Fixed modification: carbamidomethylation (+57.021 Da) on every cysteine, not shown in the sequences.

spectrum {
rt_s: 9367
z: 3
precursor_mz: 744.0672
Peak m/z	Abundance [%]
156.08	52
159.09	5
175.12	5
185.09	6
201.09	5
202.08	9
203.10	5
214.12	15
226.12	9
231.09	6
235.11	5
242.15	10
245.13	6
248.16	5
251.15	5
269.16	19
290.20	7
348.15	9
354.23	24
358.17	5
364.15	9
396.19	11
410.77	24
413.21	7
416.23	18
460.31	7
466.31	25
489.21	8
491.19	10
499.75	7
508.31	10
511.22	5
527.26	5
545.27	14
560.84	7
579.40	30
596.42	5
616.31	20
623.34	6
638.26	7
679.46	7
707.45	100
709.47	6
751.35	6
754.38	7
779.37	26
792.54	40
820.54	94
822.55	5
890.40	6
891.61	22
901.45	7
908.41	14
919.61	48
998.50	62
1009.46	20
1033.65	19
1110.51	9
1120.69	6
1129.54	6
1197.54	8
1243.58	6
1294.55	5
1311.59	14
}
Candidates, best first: {"RPLVLQLVNSTTEYAEFLH": "99%"}
Calculated monoisotopic mass: 2229.1794 Da | Mass error: +0.2 ppm | Explained intensity: 79% | Bonds covered: 15 of 18 | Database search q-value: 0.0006 | Termini: one end was not made by the enzyme | Residues whose order the peaks leave open: R1-V4
Ions assigned: [(156.08, "y1"), (269.16, "y2"), (416.23, "y3"), (545.27, "y4"), (616.31, "y5"), (779.37, "y6"), (908.41, "y7"), (1009.46, "y8"), (1110.51, "y9"), (1197.54, "y10"), (1311.59, "y11"), (466.31, "b4"), (579.40, "b5"), (290.20, "b5(2+)"), (707.45, "b6"), (354.23, "b6(2+)"), (820.54, "b7"), (410.77, "b7(2+)"), (919.61, "b8"), (460.31, "b8(2+)"), (1033.65, "b9"), (560.84, "b10(2+)"), (251.15, "y2-H2O"), (527.26, "y4-H2O"), (890.40, "y7-H2O"), (1294.55, "y11-NH3"), (175.12, "b3-H2O(2+)"), (679.46, "a6"), (792.54, "a7"), (891.61, "a8"), (185.09, "TT-H2O internal"), (201.09, "AE internal"), (202.08, "NS internal"), (203.10, "TT internal"), (214.12, "VN internal"), (231.09, "TE internal"), (235.11, "YA internal"), (242.15, "LQ internal"), (348.15, "AEF internal"), (364.15, "EYA internal"), (511.22, "YAEF internal")]

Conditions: The material is from Mus musculus. Experimental condition: genotype: wild type. Enzyme used for proteolysis: trypsin. Fragmentation: HCD; instrument: Q Exactive Plus.